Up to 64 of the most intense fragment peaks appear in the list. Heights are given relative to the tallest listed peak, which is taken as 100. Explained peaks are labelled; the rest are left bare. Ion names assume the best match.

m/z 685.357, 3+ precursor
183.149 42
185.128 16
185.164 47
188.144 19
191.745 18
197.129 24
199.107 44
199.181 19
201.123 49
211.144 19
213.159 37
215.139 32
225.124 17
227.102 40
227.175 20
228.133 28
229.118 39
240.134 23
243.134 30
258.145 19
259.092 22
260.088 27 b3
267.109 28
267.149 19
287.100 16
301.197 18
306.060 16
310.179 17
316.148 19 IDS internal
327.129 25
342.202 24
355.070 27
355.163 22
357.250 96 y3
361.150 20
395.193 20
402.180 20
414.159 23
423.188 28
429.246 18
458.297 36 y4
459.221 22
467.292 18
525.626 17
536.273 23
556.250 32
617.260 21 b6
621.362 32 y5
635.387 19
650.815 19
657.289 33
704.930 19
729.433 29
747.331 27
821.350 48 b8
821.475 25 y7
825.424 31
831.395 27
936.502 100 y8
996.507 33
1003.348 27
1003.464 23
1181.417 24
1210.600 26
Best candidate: SDGM(+15.99)PIGFIAIDSIYTPIK [very likely, 90%]
Chemical formula: C94H148N20O29S; Organism: Chlorobaculum tepidum; Neutral mass: 2053.049 Da; Order taken from the database: S1-G3, M4-I6, G7-F8, I9-I11, S13-I14, P17-K19

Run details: The sample comes from Chlorobaculum tepidum TLS. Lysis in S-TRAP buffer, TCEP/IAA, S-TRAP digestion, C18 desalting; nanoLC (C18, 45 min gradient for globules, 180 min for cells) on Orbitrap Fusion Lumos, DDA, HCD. Sample conditions: material: whole cell lysate; time: 20 hours post incubation. The peptides come from proteins digested with trypsin. The peptide ions were fragmented by HCD.